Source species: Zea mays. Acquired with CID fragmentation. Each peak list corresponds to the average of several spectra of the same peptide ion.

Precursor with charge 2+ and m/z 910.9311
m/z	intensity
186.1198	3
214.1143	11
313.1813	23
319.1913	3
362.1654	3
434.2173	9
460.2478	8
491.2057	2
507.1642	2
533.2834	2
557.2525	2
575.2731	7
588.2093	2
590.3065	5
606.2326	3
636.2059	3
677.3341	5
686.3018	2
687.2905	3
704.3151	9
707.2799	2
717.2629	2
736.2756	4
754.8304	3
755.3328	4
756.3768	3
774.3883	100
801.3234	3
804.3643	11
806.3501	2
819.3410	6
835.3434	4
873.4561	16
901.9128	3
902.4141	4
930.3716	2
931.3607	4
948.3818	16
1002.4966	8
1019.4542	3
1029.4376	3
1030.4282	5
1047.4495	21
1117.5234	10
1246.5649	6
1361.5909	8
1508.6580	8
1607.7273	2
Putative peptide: NVVFDEDEVPSGVDATK
Match probability: 99%
Runners-up: nothing close
Mods: none | Formula: C78H121N19O31 | Monoisotopic mass: 1819.8476 Da | Share of listed intensity explained: 93% | Bonds covered: 13 of 16 | Residues the ladder does not order: N1-V2, A15-K17
Ions assigned: 186.1198 a2, 214.1143 b2, 313.1813 b3, 319.1913 y3, 362.1654 int VFD, 434.2173 y4, 460.2478 b4, 491.2057 int VFDE, 507.1642 int FDED, 533.2834 y5, 575.2731 b5, 590.3065 y6, 677.3341 y7, 686.3018 b6-H2O, 687.2905 b6-NH3, 704.3151 b6, 754.8304 y14^2+, 755.3328 y14^2+ iso1, 756.3768 y8-H2O, 774.3883 y8, 801.3234 b7-H2O, 804.3643 y15^2+, 819.3410 b7, 873.4561 y9, 901.9128 parent-H2O^2+, 902.4141 parent-NH3^2+, 930.3716 b8-H2O, 931.3607 b8-NH3, 948.3818 b8, 1002.4966 y10, 1019.4542 a9, 1029.4376 b9-H2O, 1030.4282 b9-NH3, 1047.4495 b9, 1117.5234 y11, 1246.5649 y12, 1361.5909 y13, 1508.6580 y14, 1607.7273 y15